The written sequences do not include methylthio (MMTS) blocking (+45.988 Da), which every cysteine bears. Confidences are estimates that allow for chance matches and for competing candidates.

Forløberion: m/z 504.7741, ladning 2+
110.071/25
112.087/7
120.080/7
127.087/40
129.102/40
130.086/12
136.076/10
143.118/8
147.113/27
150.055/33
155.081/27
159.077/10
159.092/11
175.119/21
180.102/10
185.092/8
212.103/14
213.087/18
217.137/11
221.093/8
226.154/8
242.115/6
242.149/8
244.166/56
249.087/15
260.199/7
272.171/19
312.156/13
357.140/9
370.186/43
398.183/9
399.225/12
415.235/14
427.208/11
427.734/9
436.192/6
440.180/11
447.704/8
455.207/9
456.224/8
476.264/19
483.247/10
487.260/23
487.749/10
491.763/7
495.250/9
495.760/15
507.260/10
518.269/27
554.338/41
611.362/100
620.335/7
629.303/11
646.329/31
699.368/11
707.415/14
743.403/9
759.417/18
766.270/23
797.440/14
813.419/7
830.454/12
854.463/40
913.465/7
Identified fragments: 175.119 (y1); 272.171 (y2); 554.338 (y5); 611.362 (y6); 797.440 (y7); 399.225 (y7++); 854.463 (y8); 427.734 (y8++); 476.264 (y9++); 155.081 (b2); 212.103 (b3); 398.183 (b4); 455.207 (b5); 127.087 (a2); 370.186 (a4); 427.208 (a5); 112.087 (imm(R-NH3)); 159.092 (imm(W))
Candidate sequences:
1) GPGWGPGKPR 0.99
Monoisotopic mass: 1007.5301 Da; Error: +3.5 ppm; Intensity explained: 40%; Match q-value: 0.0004

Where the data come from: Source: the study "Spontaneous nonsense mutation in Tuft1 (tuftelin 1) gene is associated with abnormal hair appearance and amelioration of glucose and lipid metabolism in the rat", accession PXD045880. The sample analysed here came from Rattus norvegicus. Sample details: strain: BXH6 recombinant inbred; material: liver; genotype: wild type. The digest was prepared with trypsin. Spectra were acquired by HCD fragmentation; the instrument was Orbitrap Exploris 480.